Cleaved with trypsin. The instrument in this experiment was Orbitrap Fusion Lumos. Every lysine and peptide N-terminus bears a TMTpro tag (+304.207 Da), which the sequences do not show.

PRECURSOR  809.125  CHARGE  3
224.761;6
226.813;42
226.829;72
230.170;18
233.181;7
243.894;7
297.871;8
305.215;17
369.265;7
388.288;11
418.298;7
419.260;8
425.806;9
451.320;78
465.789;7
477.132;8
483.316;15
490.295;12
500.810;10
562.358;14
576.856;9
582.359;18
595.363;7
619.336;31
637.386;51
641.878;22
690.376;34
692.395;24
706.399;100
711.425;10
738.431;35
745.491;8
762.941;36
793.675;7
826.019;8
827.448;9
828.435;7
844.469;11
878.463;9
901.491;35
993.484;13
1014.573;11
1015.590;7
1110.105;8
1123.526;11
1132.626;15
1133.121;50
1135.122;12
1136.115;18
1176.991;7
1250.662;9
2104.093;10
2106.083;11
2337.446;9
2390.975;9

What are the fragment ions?
706.399 b6++, 451.320 y1, 637.386 y3, 762.941 b7++, 901.491 y5, 738.431 y4, 641.878 b5++, 305.215 cleaved tag, 483.316 b3++, 562.358 y2-H2O, 844.469 b8++, 1014.573 y6, 425.806 b2++, 369.265 b1++

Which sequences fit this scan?
KIS(+27.99)WMEIYTGEK
Posterior probability: 90%
Other possibilities: none found

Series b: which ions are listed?
b1, b2, b3, b5, b6, b7 and b8.

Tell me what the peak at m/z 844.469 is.
That's b8++ at m/z 844.469, in other words the first 8 residues (KISWMEIY), charge 2+.

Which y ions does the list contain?
y1, y3, y4, y5 and y6.

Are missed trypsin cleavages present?
After K1; 1 in total.